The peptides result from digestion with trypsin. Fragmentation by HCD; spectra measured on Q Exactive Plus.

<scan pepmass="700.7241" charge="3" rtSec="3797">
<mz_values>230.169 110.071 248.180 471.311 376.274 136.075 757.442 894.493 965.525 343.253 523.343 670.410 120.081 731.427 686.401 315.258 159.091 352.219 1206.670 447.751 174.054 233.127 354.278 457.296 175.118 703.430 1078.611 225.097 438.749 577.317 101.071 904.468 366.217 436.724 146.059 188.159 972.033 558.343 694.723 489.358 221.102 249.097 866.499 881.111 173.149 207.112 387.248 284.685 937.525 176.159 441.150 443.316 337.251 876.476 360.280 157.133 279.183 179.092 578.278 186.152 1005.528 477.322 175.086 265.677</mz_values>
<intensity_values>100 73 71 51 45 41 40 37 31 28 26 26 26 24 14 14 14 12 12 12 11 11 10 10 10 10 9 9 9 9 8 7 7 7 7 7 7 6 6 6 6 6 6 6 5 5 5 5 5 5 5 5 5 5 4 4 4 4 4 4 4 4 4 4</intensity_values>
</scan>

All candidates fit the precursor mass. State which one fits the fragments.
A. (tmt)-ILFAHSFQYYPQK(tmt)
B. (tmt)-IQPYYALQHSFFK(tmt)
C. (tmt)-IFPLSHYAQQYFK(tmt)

B, namely (tmt)-IQPYYALQHSFFK(tmt). Counting the matched b and y ions gives 2 for A, 12 for B and 4 for C.

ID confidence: 0.99
Peak assignments: 230.17: cleaved tag; 110.07: imm. H; 471.31: b2; 376.27: y1; 136.08: imm. Y; 757.44: y4; 894.49: b5; 965.53: b6; 343.25: b1; 523.34: y2; 670.41: y3; 120.08: imm. F; 731.43: b4; 315.26: a1; 1206.67: b8; 447.75: y5^2+; 703.43: a4; 1078.61: b7; 225.10: int HS; 438.75: y5-H2O^2+; 101.07: imm. Q; 694.72: parent-H2O^3+; 866.50: a5; 443.32: a2; 876.48: b5-H2O; 1005.53: y6-NH3